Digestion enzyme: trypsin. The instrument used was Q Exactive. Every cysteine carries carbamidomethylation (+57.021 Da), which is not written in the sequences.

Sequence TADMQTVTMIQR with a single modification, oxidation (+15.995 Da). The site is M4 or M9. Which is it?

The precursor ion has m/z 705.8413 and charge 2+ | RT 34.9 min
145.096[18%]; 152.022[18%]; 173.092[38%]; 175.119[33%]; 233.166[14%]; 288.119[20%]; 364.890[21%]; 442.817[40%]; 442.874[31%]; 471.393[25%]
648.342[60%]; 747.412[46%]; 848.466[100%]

M4 is the modified position, so the peptide reads TADM[+15.9949]QTVTMIQR. ion(s): y5 at 648.342, y6 at 747.412 and y7 at 848.466 | fits: M4 | does not fit: M9.

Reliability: 0.99
Peak labels: 175.119 is y1; 648.342 is y5; 747.412 is y6; 848.466 is y7; 173.092 is b2; 288.119 is b3; 145.096 is a2